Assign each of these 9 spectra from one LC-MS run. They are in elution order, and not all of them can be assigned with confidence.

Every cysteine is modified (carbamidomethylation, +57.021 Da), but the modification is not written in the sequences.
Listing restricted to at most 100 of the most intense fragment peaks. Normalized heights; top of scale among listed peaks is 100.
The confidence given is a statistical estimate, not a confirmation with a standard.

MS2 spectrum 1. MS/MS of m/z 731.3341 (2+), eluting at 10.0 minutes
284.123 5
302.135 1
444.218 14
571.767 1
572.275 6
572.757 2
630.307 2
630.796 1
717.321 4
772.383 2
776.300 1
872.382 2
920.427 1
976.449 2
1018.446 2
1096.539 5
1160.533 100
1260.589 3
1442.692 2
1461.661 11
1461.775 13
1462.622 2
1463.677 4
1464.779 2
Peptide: DSVPSGM[+15.9949]SIQPGDR, fairly confident
Matched peaks:
- y4, 444.22
- y5, 572.28
- y7, 772.38
- y9, 976.45
- y11, 1160.53
- y12^2+, 630.31
- b3, 302.14
- b10, 1018.45
- y11-64, 1096.54
- y11-18^2+, 571.77
- b3-18, 284.12
- b9-18, 872.38
- p, 1461.66

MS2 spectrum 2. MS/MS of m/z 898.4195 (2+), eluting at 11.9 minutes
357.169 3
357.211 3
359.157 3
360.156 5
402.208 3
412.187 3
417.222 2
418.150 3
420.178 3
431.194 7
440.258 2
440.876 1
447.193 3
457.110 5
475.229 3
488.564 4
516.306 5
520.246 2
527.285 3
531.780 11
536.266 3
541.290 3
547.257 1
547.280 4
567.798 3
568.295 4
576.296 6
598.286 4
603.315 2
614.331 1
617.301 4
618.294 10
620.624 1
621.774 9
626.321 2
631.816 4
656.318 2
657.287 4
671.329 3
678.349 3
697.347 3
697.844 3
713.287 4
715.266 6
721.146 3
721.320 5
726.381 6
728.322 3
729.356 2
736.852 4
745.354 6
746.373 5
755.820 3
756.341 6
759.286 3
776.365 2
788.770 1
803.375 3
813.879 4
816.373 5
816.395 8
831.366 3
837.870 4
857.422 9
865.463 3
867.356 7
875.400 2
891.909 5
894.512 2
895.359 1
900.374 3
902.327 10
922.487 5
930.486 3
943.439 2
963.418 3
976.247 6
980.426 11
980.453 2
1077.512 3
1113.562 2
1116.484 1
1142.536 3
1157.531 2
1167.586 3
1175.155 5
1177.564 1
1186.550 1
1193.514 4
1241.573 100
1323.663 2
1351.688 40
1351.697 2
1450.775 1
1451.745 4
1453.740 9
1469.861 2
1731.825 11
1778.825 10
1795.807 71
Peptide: TAIAM[+15.9949]DTM[+15.9949]IAQAEQNR, fairly confident
Matched peaks:
- y3, 417.22
- y5, 617.30
- y6, 745.35
- y7, 816.40
- y10, 1177.56
- y13^2+, 755.82
- b4, 357.21
- b8, 867.36
- b9, 980.45
- y6-17, 728.32
- y10-64, 1113.56
- y14-18^2+, 803.38
Likely interfering peptide: SAAEAPVKPQTAAEVPGTEQDSSPAPR (3+, m/z 897.77): b4 359.16, y4 440.26, y7 729.36, y12 1241.57, b14 1351.69

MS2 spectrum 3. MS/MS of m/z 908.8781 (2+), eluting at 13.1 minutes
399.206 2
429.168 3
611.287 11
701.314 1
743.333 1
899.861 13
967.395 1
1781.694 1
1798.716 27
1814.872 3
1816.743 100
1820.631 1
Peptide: QNDAVNSCWMPDSHR, tentative
Matched peaks:
- y3, 399.21
- y5, 611.29
- b4, 429.17
- p-18^2+, 899.86
- p, 1816.74

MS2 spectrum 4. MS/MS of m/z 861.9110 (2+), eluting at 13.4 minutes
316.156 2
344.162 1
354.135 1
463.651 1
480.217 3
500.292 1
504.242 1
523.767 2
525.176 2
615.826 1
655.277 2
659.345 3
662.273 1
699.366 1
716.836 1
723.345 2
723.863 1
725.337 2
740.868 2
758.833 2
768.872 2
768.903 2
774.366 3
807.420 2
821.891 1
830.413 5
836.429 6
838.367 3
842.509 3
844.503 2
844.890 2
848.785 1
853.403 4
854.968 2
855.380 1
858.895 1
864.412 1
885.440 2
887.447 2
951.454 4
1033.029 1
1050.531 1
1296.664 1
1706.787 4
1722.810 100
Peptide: GEGQGMLVLDKDM[+15.9949]SAR, fairly confident
Matched peaks:
- y4, 480.22
- y6, 723.35
- y7, 838.37
- y8, 951.45
- y9, 1050.53
- y14^2+, 768.87
- b9, 885.44
- y3-17, 316.16
- y6-64, 659.35
- y7-64, 774.37
- y8-64, 887.45
- b4-18, 354.14
- b7-18, 655.28
- p-17^2+, 853.40
- p, 1722.81

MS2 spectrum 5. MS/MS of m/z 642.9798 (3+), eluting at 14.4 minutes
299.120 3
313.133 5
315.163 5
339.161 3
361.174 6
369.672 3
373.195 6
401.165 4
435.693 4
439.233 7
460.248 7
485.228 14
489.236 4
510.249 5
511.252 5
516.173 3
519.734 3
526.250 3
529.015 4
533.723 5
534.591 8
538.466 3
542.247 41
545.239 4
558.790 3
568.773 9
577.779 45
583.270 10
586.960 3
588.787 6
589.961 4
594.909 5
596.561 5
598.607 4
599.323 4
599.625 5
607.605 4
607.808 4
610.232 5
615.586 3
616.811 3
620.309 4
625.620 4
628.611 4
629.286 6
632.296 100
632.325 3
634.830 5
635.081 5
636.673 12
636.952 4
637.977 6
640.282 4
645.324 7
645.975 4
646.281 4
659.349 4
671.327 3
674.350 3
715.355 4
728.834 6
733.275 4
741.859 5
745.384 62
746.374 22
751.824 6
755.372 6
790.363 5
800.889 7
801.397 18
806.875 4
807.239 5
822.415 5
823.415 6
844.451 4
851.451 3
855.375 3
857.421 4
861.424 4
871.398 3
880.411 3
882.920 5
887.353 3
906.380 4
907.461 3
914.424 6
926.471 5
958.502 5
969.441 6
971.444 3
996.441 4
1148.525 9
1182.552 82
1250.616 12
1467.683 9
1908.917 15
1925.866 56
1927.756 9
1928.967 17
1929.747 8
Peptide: VNATHVEAM[+15.9949]NVIGDVEGR, confident
Matched peaks:
- y4, 460.25
- y6, 632.30
- y7, 745.38
- y7^2+, 373.20
- y8, 844.45
- y9, 958.50
- y11^2+, 588.79
- y16^2+, 857.42
- y17^2+, 914.42
- b8, 822.42
- b9, 969.44
- b9^2+, 485.23
- b10^2+, 542.25
- b11, 1182.55
- b14, 1467.68
- b11-17^2+, 583.27
- int GDVE, 401.17

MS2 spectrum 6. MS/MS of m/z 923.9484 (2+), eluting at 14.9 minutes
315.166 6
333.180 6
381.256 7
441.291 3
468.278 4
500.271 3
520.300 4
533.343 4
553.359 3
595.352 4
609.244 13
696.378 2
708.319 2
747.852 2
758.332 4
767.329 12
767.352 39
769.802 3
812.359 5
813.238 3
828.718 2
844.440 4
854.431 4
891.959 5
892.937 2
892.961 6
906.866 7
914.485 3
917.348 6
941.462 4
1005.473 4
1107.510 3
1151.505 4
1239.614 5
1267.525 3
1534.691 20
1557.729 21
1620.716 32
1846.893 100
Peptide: IISPGIDM[+15.9949]PGAAVEM[+15.9949]EGK, fairly confident
Matched peaks:
- y3, 333.18
- y5, 609.24
- y6, 708.32
- y11, 1151.51
- y15^2+, 767.35
- y16, 1620.72
- b5, 468.28
- y3-18, 315.17
- y15-18^2+, 758.33
- p, 1846.89

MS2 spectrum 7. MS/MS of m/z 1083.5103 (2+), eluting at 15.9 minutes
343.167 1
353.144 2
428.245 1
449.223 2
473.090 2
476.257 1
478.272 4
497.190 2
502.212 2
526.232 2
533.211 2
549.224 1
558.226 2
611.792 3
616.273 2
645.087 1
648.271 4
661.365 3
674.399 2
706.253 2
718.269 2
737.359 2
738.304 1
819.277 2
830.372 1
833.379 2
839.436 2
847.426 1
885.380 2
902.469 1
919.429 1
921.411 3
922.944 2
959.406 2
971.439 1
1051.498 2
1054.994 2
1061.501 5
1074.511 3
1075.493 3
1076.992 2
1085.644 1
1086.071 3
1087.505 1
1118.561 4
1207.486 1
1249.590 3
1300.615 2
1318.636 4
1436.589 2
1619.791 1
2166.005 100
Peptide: GM[+15.9949]VNETSIAETDNGGVVMVAR, fairly confident
Matched peaks:
- y4, 476.26
- y6, 674.40
- y11, 1118.56
- y13, 1318.64
- y16, 1619.79
- y20^2+, 1054.99
- b6, 648.27
- b9, 919.43
- y13-18, 1300.62
- y18-18^2+, 922.94
- b7-17, 718.27
- b8-18, 830.37
- p-18^2+, 1074.51
- p, 2166.01

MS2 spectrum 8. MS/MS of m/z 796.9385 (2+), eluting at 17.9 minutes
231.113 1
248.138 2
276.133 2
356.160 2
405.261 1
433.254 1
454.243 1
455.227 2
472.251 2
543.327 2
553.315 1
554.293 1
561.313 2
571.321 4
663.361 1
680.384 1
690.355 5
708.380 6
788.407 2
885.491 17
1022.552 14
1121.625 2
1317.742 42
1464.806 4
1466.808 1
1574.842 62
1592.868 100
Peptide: QFPVVHPVCAVALR, fairly confident
Matched peaks:
- y8, 885.49
- y9, 1022.55
- y10, 1121.63
- y10^2+, 561.31
- y12, 1317.74
- y13, 1464.81
- b2, 276.13
- b4, 472.25
- b5, 571.32
- b6, 708.38
- b3-17, 356.16
- b4-18, 454.24
- b4-17, 455.23
- b5-18, 553.32
- b5-17, 554.29
- b7-17, 788.41
- a2, 248.14
- a5, 543.33
- a6, 680.38
- p, 1592.87
- int PVVH, 433.25

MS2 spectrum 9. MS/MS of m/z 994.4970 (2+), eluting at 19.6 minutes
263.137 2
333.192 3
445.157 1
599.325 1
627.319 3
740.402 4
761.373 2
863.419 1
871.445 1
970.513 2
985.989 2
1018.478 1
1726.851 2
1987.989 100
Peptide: VYVQHLMVQEGEELWK, fairly confident
Matched peaks:
- y2, 333.19
- y6, 761.37
- y8, 1018.48
- y14^2+, 863.42
- b2, 263.14
- b5, 627.32
- b6, 740.40
- b7, 871.45
- b8, 970.51
- a5, 599.33
- p-17^2+, 985.99
- p, 1987.99

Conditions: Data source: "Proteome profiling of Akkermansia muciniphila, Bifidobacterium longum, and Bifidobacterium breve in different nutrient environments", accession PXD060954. The sample is from Akkermansia muciniphila ATCC BAA-835. Conditions of this sample: strain: ATCC BAA-835; treatment: monoculture; medium: BHI base medium; material: cell pellet; time: 24 h. Protein digestion was performed with trypsin. Analysis was carried out on timsTOF Pro.